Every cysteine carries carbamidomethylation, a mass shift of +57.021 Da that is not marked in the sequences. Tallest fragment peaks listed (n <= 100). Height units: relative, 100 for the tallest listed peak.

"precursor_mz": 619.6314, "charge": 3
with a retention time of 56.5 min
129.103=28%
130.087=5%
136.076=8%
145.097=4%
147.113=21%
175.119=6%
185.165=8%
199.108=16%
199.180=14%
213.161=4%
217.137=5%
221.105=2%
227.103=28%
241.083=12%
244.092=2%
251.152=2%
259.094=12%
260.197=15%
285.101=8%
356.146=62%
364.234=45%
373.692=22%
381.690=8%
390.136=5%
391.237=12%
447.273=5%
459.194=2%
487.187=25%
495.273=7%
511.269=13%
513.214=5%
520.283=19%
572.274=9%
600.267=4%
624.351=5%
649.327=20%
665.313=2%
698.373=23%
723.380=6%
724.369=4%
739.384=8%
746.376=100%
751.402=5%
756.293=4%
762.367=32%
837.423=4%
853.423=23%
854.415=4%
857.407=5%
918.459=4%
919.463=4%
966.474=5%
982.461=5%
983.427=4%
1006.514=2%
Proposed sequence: LIHM(ox)LDNEEPEEMLK
Estimated confidence: confident, 99%
Other contenders: none in contention
Chemical formula: C79H129N19O28S2
Calculated mass: 1855.8696 Da
Bond coverage: 12 of 14
Observed mass: 1855.872 Da
Order taken from the database: L1-H3
Fragment ions:
ion	m/z
y1-H2O	129.103
y1-NH3	130.087
y1	147.113
internal EP-CO	199.108
a2	199.180
internal EP	227.103
internal EE-H2O	241.083
internal NE	244.092
internal IH	251.152
internal EE	259.094
y2	260.197
internal HM(ox)	285.101
internal EEP	356.146
b3	364.234
y6++	373.692
internal EEM	390.136
y3	391.237
b4-CH4SO	447.273
internal PEEM	487.187
b4	511.269
internal HM(ox)LD	513.214
y4	520.283
internal PEEML	600.267
b5	624.351
y5	649.327
b6	739.384
y6	746.376
b7	853.423
y7-H2O	857.407
b8	982.461

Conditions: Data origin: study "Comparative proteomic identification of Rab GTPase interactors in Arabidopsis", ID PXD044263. The biological material was derived from Arabidopsis thaliana. Recorded for this sample: strain: Col-0; material: roots; treatment: naphthyl acetic acid; dose: 5 µM; time: 3 days after treatment (17 days growth); medium: 0.3x Murashige and Skoog, 1% sucrose, liquid; extract: anti-GFP co-immunoprecipitation of crosslinked microsomes. Proteins were digested with trypsin. For these measurements the instrument was Q Exactive.